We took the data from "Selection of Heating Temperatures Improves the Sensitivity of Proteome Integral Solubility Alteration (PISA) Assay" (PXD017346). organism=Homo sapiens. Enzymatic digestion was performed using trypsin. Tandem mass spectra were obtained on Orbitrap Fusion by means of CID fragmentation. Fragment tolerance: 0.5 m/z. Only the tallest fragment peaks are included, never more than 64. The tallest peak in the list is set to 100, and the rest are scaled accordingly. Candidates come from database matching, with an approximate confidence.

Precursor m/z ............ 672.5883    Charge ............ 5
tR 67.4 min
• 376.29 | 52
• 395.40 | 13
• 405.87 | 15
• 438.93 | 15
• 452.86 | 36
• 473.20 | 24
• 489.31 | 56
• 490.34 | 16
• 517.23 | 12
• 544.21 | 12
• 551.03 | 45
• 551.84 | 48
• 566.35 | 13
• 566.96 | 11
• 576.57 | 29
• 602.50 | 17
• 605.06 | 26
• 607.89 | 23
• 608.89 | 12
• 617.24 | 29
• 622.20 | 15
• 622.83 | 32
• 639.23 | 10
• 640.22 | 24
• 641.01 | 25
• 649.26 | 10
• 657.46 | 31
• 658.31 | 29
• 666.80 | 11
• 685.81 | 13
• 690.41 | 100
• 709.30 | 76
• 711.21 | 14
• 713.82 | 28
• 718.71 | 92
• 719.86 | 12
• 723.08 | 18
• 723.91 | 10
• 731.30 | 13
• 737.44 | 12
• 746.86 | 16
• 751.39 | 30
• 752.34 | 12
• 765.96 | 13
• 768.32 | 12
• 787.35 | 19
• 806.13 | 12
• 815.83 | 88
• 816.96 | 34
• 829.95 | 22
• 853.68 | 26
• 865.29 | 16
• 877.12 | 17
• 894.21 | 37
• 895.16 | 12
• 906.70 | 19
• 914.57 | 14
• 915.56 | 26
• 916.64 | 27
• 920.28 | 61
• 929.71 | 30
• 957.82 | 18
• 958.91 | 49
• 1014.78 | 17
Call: (tmt)-SK(tmt)DDQVTVIGAGVTLHEALAAAELLK(tmt) and a sodium ion in place of a proton (+21.982 Da), position not fixed by the fragments [fairly confident, 90%]
Protein match: Transketolase (TKT, P29401)
Protein positions: 498-523
Taxon: Homo sapiens
Ion assignments:
m/z 376.29: y1 +K(tmt)
m/z 489.31: y2 +L
m/z 602.50: y3 +L
m/z 731.30: y4 +E
m/z 894.21: y15^2+
m/z 929.71: y16^2+ +A
m/z 1014.78: y18^2+ +IG
m/z 395.40: b3^2+ +(tmt)-SK(tmt)D
m/z 452.86: b4^2+ +D
m/z 566.35: b6^2+ +QV
m/z 723.08: b9^2+ +TVI
m/z 751.39: b10^2+ +G
m/z 915.56: b14^2+
m/z 815.83: y13^2+ or b12^2+
m/z 490.34: y2 isotope